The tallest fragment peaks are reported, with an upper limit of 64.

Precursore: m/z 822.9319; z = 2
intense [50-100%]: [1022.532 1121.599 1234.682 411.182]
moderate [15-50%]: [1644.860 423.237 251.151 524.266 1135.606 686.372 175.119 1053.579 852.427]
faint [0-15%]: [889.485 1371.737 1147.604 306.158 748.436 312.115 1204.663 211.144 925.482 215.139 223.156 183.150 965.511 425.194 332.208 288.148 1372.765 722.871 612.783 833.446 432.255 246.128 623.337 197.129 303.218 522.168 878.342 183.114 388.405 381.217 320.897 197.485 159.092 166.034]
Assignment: VC[Propionamide]HLVGINVTDFTR, fair
Peak identities: y1 = 175.119, internal-HL-CO = 223.156, a2 = 246.128, internal-HL = 251.151, internal-C[Propionamide]H = 312.115, b3 = 411.182, y3 = 423.237, b4 = 524.266, b5 = 623.337, y12(2+) = 686.372, y7 = 852.427, b8-H2O = 889.485, y8 = 965.511, y9 = 1022.532, y10 = 1121.599, y11 = 1234.682, y12 = 1371.737, p = 1644.860

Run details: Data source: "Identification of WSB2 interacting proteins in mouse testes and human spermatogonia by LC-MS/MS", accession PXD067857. The study's record names Homo sapiens and Mus musculus. Conditions of this sample: material: testis lysate; treatment: anti-WSB2 pull-down. The digestion used trypsin. Spectrometer: Orbitrap Fusion Lumos. Processing: isotope clusters collapsed and converted to charge 1; other peaks left as measured.